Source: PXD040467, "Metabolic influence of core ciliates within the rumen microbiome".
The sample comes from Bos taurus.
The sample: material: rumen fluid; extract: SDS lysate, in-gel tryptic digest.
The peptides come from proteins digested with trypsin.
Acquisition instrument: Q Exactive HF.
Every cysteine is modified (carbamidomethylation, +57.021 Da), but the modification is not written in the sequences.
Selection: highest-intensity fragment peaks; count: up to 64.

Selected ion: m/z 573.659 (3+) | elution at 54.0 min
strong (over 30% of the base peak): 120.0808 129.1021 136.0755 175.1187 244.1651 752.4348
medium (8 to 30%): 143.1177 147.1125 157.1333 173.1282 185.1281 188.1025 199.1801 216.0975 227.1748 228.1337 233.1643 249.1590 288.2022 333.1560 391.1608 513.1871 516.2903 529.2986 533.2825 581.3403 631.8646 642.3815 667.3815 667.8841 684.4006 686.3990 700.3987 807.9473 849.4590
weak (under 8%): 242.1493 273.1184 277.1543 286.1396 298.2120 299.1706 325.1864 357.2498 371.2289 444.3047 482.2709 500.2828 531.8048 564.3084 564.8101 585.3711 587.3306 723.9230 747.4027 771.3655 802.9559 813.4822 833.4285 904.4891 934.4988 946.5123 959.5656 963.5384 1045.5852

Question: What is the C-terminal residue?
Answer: Arginine, R.

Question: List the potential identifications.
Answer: NTGIATVVLGAYDLRR
Probability correct: 99%
Alternatives: -

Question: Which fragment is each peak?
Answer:
immonium Y 136.0755
y14++ 752.4348
y1 175.1187
b2 216.0975
y12++ 667.3815
y12++ iso1 667.8841
a2 188.1025
y11++ 631.8646
y10++ 581.3403
internal-GIA 242.1493
b3 273.1184
y9++ 531.8048
y7-NH3 833.4285
y3 444.3047
y13++ 723.9230
y8 963.5384
y8++ 482.2709
internal-ATVV 371.2289
y8-NH3 946.5123
y9-NH3 1045.5852
y15++ 802.9559

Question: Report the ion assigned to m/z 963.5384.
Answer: The ion observed at m/z 963.5384 is y8. It represents the last 8 residues (LGAYDLRR), charge 1+.

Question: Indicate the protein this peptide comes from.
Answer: Azurocidin (AZU1, A0AAA9RU90), residues 279 to 294.